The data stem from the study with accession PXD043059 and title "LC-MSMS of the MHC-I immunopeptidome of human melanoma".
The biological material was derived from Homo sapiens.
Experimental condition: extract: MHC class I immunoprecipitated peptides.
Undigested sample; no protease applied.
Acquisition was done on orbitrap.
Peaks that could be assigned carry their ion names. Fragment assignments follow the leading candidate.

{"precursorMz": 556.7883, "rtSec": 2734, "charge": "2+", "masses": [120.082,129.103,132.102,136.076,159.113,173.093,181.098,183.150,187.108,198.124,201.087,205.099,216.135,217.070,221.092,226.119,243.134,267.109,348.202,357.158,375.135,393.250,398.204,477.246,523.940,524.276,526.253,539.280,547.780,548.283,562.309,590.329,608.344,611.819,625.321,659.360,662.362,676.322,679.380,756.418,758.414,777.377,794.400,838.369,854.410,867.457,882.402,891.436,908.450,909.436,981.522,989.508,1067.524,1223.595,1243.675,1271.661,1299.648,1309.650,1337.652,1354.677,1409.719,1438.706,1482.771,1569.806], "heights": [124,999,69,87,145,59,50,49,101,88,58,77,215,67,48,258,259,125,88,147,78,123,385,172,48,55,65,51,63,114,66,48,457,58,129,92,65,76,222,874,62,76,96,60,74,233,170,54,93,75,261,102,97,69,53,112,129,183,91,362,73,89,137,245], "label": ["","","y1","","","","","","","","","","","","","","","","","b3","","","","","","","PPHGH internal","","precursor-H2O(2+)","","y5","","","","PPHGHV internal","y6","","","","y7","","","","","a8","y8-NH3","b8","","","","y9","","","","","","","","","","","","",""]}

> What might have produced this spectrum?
{"MPQPPHGHVL": "99%"}

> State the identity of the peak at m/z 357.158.
The peak at m/z 357.158 comes from b3, that is, the first 3 residues (MPQ), charge 1+.

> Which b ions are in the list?
b3 and b8.

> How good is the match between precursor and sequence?
m/z (calc) = 556.7871; error = +2.1 ppm.